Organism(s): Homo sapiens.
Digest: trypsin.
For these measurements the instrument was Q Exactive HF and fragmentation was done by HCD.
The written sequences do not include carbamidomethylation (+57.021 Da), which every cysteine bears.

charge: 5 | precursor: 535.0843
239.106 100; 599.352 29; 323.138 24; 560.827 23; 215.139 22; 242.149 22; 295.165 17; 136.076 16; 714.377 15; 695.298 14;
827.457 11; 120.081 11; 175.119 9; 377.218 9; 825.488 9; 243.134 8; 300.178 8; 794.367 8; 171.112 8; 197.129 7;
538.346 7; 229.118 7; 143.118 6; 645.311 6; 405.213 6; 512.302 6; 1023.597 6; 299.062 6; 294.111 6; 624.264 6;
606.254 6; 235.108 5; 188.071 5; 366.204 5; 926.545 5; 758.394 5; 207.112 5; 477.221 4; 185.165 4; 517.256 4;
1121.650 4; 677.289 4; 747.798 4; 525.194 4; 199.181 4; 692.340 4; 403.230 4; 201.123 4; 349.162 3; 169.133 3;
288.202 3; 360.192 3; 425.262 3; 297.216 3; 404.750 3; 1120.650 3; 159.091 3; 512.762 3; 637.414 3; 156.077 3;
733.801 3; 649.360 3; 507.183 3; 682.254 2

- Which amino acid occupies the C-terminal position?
  Arginine [R].

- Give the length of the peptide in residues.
  Residues: 25.

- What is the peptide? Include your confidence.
  EEHEVAVLGAPHNPAPPTSTVIHIR
Assignment confidence: very strong, 99%

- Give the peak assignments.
  175.12 y1+ +R
288.20 y2+ +I
425.26 y3+ +H
538.35 y4+ +I
637.41 y5+ +V
825.49 y7+ +ST
926.55 y8+ +T
1023.60 y9+ +P
512.30 y9++
1120.65 y10+ +P
560.83 y10++
525.19 b4+
624.26 b5+ +V
695.30 b6+ +A
794.37 b7+ +V
692.34 b13++
645.31 b19+++
507.18 b4-H2O+
606.25 b5-H2O+
677.29 b6-H2O+
242.15 internal LGA
349.16 internal PHN
1121.65 y10+ isotope

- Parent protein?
  Interferon-induced transmembrane protein 3 (IFITM3, Q01628), residues 25 to 49.